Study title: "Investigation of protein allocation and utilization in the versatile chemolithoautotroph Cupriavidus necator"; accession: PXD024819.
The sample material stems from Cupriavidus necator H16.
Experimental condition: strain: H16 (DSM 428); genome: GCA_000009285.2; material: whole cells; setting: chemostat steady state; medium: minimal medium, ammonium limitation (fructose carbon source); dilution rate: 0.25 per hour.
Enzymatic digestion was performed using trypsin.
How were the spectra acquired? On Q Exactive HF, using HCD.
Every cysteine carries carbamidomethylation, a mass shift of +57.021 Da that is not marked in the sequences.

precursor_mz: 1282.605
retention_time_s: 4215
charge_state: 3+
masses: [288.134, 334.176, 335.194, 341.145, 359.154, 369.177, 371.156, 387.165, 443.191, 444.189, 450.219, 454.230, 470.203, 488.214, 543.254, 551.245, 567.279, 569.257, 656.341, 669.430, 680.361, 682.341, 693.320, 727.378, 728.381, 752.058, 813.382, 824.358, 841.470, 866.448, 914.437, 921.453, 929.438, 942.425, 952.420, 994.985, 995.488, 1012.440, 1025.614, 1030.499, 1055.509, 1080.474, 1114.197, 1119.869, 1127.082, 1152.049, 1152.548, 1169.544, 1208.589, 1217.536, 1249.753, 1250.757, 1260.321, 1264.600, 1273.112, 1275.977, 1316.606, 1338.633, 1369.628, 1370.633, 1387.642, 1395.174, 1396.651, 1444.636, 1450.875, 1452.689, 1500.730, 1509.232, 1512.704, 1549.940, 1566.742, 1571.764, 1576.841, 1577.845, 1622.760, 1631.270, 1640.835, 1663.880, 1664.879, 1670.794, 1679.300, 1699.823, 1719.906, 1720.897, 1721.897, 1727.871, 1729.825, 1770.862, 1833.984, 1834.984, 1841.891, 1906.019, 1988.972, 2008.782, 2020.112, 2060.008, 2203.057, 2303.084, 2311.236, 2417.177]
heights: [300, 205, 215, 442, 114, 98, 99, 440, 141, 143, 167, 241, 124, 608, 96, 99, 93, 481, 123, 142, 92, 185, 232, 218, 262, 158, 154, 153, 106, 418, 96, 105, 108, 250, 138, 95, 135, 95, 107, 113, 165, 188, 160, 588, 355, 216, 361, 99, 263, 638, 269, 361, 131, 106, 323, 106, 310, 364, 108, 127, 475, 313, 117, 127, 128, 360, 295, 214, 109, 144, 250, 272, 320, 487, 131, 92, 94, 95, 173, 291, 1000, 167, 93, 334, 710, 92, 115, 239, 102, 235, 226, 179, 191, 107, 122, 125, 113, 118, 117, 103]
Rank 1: AEWTPQDLDLMEINEAFAAQALAVHQQMGWDTSK isolated at M+1, probability 90%
Formula: C169H254N44O55S2
Share of listed intensity explained: 55%
Assignments: 288.13 is internal-WT | 335.19 is y3 | 341.15 is internal-PQD | 387.17 is b3 | 450.22 is y4 | 454.23 is internal-PQDL | 470.20 is b4-H2O | 488.21 is b4 | 569.26 is internal-PQDLD | 682.34 is internal-PQDLDL | 693.32 is y6 | 824.36 is y7 | 921.45 is y17^2+ | 952.42 is y8 | 994.99 is y18^2+ | 995.49 is y18^2+ isotope | 1030.50 is y19^2+ | 1080.47 is y9 | 1152.05 is y21^2+ | 1152.55 is y21^2+ isotope | 1169.54 is b10 | 1208.59 is y22^2+ | 1217.54 is y10 | 1264.60 is y23-NH3^2+ | 1273.11 is y23^2+ | 1316.61 is y11 | 1338.63 is y24^2+ | 1369.63 is y12-H2O | 1370.63 is y12-H2O isotope | 1387.64 is y12 | 1395.17 is y25^2+ | 1452.69 is y26^2+ | 1500.73 is y13 | 1509.23 is y27^2+ | 1566.74 is y28^2+ | 1571.76 is y14 | 1670.79 is y30-NH3^2+ | 1679.30 is y30^2+ | 1699.82 is y15 | 1729.83 is y31^2+ | 1770.86 is y16 | 1841.89 is y17 | 1988.97 is y18 | 2060.01 is y19 | 2303.08 is y21